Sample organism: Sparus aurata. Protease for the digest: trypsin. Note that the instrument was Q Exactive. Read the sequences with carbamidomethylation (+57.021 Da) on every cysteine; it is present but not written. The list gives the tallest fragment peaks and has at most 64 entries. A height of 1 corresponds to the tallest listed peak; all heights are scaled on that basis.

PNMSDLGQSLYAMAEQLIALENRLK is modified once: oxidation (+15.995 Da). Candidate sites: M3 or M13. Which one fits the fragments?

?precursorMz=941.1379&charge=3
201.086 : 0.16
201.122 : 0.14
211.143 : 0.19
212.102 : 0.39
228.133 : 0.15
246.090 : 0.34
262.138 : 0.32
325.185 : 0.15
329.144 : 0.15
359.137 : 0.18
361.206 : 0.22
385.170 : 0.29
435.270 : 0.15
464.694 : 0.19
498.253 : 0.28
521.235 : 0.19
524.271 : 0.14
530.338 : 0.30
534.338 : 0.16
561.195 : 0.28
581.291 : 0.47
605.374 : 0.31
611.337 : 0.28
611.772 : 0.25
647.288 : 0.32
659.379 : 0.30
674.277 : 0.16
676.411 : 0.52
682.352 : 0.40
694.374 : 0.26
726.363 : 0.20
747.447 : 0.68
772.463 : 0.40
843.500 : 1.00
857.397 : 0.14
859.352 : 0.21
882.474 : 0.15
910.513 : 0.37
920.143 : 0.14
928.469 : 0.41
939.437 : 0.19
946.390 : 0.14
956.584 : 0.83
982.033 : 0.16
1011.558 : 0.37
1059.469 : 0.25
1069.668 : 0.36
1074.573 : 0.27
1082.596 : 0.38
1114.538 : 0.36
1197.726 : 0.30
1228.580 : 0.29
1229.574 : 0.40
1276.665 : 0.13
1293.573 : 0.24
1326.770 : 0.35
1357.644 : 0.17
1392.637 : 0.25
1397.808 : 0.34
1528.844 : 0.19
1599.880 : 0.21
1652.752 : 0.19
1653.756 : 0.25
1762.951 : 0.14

A modification at M3 accounts for b5+ at 561.195, b10+ at 1059.469 and y19++ at 1074.573, whereas one at M13 does not. The peptide is PNM(+15.99)SDLGQSLYAMAEQLIALENRLK; the site is M3.

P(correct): 0.90
Ion assignments: y4+ at 530.338; y5+ at 659.379; y6+ at 772.463; y7+ at 843.500; y8+ at 956.584; y9+ at 1069.668; y10+ at 1197.726; y11+ at 1326.770; y12+ at 1397.808; y13+ at 1528.844; y14+ at 1599.880; y15+ at 1762.951; y17++ at 982.033; y19++ at 1074.573; b2+ at 212.102; b3+ at 359.137; b5+ at 561.195; b6+ at 674.277; b8+ at 859.352; b9+ at 946.390; b10+ at 1059.469; b12+ at 1293.573; b12-CH4SO+ at 1229.574; internal-AEQ at 329.144